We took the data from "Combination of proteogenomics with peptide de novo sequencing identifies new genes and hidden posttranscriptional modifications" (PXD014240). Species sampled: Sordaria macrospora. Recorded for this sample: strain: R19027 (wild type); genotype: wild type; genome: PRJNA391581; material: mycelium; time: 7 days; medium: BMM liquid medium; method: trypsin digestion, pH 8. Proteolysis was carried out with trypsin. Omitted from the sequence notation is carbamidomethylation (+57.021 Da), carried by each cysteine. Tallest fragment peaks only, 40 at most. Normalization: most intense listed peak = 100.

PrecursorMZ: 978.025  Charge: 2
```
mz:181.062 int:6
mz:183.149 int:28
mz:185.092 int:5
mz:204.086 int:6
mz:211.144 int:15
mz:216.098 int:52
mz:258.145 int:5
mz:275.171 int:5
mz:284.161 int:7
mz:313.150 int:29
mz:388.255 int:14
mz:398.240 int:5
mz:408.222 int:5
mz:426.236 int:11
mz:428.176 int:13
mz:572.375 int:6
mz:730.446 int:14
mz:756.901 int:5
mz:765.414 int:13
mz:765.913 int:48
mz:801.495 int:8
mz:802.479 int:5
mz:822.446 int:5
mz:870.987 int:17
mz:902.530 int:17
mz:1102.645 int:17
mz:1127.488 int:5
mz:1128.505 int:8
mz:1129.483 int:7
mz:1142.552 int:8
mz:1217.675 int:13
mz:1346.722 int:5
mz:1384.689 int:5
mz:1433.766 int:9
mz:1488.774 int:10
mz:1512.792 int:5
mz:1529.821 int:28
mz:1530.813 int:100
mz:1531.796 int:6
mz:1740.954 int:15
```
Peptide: SQPLPSQDSLTASAAILQK (prob. 99%)
Modified residues: none; Elemental formula: C84H143N23O30; Calculated monoisotopic mass: 1954.0371 Da; Cleavages seen: 10 of 18; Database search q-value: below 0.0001; Protein match: Mediator of RNA polymerase II transcription subunit 8 (MED8, A0A8S9A049); Position in protein: 42-60; Taxon: Sordaria macrospora; Measured neutral mass: 1954.035 Da
Fragment annotation: y2 (275.17), y3 (388.26), y5 (572.38), y7 (730.45), y9 (902.53), y11 (1102.65), y12 (1217.68), y15 (1529.82), y15^2+ (765.41), b2 (216.10), b3 (313.15), b4 (426.24), y2-17 (258.15), y15-17 (1512.79), y15-17^2+ (756.90), b4-18 (408.22), a4 (398.24), PL-28 internal (183.15), PS internal (185.09), PL internal (211.14), PSQD internal (428.18)